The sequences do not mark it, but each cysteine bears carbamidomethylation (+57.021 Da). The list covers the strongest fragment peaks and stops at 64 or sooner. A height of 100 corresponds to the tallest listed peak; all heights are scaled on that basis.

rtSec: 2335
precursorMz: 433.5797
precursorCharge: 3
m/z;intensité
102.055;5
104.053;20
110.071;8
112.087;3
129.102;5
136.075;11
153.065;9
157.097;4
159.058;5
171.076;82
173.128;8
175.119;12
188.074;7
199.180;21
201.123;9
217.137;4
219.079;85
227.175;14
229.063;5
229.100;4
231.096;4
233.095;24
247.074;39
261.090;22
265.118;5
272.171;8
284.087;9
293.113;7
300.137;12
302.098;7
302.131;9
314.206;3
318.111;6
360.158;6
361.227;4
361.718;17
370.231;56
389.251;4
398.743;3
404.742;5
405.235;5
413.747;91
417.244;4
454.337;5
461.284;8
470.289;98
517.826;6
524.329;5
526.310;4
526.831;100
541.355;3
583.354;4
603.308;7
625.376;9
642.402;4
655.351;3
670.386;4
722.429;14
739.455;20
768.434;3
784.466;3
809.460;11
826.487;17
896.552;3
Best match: DMLLSPTLRPR [very high, 99%]
Mods: none
Chemical formula: C56H99N17O16S
Theoretical neutral mass: 1297.7176 Da
Precursor mass error: -0.3 ppm
Matched intensity: 70%
Cleavages seen: 8 of 10
Protein match: Unconventional myosin-XVIIIb (MYO18B, Q8IUG5)
Protein positions: 2373-2383
Order not fixed by the main ion series: D1-M2, L8-R9
Peak assignments: 526.831 (y9++); 470.289 (y8++); 413.747 (y7++); 219.079 (a2); 370.231 (y6++); 247.074 (b2); 199.180 (int(LL-CO)); 739.455 (y6); 104.053 (imm M); 361.718 (y6-NH3++); 826.487 (y7); 722.429 (y6-NH3); 227.175 (int(LL)); 175.119 (y1); 809.460 (y7-NH3); 625.376 (y5-NH3); 201.123 (int(LS)); 461.284 (y8-H2O++); 272.171 (y2); 173.128 (int(LS-CO)); 517.826 (y9-H2O++); 360.158 (b3); 405.235 (y7-NH3++); 229.063 (b2-H2O); 404.742 (y7-H2O++); 524.329 (y4-NH3); 642.402 (y5); 361.227 (y6-H2O++); 541.355 (y4); 314.206 (int(LLS)); 112.087 (imm R-NH3)

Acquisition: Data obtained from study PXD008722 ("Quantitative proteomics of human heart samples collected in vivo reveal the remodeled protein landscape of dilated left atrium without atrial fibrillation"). Source species: Homo sapiens. Conditions of this sample: material: right atrium biopsy; clinical group: mitral valve regurgitation; fraction: 3. The peptides result from digestion with trypsin. Fragmentation by HCD; spectra measured on Q Exactive.